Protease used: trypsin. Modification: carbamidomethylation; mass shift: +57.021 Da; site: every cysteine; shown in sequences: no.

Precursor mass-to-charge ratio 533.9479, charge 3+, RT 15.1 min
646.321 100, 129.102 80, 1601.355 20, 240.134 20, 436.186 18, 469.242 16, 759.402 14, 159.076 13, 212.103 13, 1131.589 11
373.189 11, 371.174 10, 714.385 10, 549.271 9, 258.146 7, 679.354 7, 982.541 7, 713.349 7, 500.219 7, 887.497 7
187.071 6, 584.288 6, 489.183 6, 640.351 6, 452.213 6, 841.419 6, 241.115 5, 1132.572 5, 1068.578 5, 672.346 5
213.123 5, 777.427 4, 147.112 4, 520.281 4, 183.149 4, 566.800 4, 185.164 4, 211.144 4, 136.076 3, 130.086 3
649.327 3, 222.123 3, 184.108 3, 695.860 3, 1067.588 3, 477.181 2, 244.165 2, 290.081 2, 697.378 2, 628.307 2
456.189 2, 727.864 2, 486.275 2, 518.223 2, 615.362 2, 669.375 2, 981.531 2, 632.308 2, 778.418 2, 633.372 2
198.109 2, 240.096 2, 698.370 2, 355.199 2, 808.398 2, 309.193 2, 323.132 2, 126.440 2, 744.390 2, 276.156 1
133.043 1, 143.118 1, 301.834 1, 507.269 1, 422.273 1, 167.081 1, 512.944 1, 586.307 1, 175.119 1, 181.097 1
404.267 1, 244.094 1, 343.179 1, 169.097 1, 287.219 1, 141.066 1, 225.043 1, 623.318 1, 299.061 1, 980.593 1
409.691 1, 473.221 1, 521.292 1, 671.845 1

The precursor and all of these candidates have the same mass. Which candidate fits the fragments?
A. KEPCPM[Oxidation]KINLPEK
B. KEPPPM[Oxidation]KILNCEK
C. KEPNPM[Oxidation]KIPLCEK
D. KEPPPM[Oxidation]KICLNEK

KEPNPM[Oxidation]KIPLCEK (C). Matched b and y fragment ions: 6 for A, 7 for B, 14 for C and 7 for D.

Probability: 99%
Interpreted peaks: y1-H2O 129.102, y1-NH3 130.086, imm. C(cam) 133.043, y1 147.112, b3-H2O^2 169.097, IP-CO internal 183.149, PN-CO internal 184.108, IP internal 211.144, PN internal 212.103, b2-H2O 240.134, b2-NH3 241.115, b2 258.146, y2 276.156, CE internal 290.081, b3 355.199, PLC internal 371.174, PM[Oxidation]K internal 373.189, y3 436.186, b4-NH3 452.213, PNPM[Oxidation] internal 456.189, b4 469.242, PM[Oxidation]KI internal 486.275, PLCE internal 500.219, y4 549.271, PNPM[Oxidation]K internal 584.288, y10^2 623.318, y5-H2O 628.307, y5 646.321, b6-CH4SO 649.327, y11^2 671.845, y12-NH3^2 727.864, y6 759.402, b7-CH4SO 777.427, b7 841.419, y7 887.497, y9-CH4SO 1067.588, y9 1131.589